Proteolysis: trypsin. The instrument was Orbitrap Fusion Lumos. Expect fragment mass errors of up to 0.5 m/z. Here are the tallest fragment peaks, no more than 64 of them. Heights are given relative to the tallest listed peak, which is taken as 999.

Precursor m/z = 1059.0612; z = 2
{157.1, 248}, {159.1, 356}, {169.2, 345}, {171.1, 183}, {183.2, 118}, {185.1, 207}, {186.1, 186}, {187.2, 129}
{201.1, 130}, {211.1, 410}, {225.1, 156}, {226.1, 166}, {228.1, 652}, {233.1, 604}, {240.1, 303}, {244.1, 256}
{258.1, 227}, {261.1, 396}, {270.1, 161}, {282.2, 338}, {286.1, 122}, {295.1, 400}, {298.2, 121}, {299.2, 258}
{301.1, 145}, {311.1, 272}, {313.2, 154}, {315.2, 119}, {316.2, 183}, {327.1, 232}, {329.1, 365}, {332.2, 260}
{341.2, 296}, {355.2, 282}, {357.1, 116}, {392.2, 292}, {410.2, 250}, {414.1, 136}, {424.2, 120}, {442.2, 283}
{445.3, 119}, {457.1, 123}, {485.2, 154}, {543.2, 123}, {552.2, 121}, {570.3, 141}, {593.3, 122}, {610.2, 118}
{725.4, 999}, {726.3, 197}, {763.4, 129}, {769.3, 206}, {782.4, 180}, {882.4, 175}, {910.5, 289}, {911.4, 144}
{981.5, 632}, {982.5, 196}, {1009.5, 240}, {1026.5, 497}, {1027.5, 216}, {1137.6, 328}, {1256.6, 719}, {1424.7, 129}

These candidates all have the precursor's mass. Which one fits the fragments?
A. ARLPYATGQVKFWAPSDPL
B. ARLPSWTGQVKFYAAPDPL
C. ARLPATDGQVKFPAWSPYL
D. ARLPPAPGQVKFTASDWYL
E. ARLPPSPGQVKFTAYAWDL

The answer is C. Matched b and y ion counts: 3 for A, 2 for B, 10 for C, 3 for D and 3 for E.

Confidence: 0.99
Peak labels: 159.1 Imm-W, 211.1 b2-NH3, 228.1 b2, 295.1 y2, 313.2 a3, 341.2 b3, 392.2 y3, 410.2 a4, 593.3 b6-NH3, 725.4 b7, 726.3 b7 isotope, 782.4 b8, 910.5 b9, 911.4 b9 isotope, 1009.5 b10, 1137.6 b11